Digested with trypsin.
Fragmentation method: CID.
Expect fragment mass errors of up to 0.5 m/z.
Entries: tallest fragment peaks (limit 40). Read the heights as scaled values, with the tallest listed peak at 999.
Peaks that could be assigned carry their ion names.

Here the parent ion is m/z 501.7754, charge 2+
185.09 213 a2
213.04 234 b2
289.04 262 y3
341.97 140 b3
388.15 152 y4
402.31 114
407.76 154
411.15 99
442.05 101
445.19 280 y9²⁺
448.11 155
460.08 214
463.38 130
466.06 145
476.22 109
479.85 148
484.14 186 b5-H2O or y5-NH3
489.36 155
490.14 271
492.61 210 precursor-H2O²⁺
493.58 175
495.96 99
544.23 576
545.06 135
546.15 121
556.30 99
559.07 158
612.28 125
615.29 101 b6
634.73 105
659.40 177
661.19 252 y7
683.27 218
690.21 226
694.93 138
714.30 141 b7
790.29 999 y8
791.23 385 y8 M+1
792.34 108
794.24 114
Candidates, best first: {"LVEGCLVGGR": 0.98}
Mods: none
Precursor mass error: +3.4 ppm
Matched intensity: 45%
Cleavages seen: 5 of 9
Observed mass: 1001.536 Da
Order not fixed by the main ion series: G4-L6, G8-R10